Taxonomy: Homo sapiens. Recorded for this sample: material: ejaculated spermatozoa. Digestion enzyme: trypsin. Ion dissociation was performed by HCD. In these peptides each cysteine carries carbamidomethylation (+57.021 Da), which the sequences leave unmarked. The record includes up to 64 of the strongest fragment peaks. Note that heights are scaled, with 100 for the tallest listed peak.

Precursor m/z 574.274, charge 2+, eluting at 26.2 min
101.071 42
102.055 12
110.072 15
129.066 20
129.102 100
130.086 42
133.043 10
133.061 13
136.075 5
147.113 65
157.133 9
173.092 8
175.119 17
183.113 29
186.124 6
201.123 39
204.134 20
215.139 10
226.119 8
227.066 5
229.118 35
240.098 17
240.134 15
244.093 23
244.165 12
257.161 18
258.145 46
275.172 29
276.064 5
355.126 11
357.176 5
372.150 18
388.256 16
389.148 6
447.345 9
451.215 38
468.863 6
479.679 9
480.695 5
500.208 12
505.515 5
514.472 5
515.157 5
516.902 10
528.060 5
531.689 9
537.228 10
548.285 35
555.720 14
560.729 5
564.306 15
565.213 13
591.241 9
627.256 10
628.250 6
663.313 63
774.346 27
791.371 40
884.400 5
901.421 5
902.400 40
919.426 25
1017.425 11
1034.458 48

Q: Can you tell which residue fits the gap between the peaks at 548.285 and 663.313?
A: Here the gap is 115.028, a match for aspartate (D) with its residue mass of 115.027.

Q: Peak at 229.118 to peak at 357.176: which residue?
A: The difference is 128.058, which corresponds to glutamine (Q), residue mass 128.059.

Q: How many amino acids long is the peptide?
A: 9 residues.

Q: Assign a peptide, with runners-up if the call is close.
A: LDQQDCIQK
Confidence in the match: 99%
Other candidates: none found

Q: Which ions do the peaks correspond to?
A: y1 = 147.113; y2 = 275.172; y3 = 388.256; y4 = 548.285; y5 = 663.313; y6 = 791.371; y7 = 919.426; y8 = 1034.458; b2 = 229.118; b3 = 357.176; y1-H2O = 129.102; y1-NH3 = 130.086; y2-H2O = 257.161; y2-NH3 = 258.145; y6-NH3 = 774.346; y7-H2O = 901.421; y7-NH3 = 902.400; y7-H2O(2+) = 451.215; y8-NH3 = 1017.425; a2 = 201.123; int DQ = 244.093; int DC = 276.064; int DQQ = 372.150; int DCI = 389.148; Q immonium = 101.071; C(cam) immonium = 133.043

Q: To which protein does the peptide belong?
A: Adenylate kinase 8 (AK8, Q96MA6), residues 340 to 348.

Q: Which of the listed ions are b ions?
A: b2 and b3.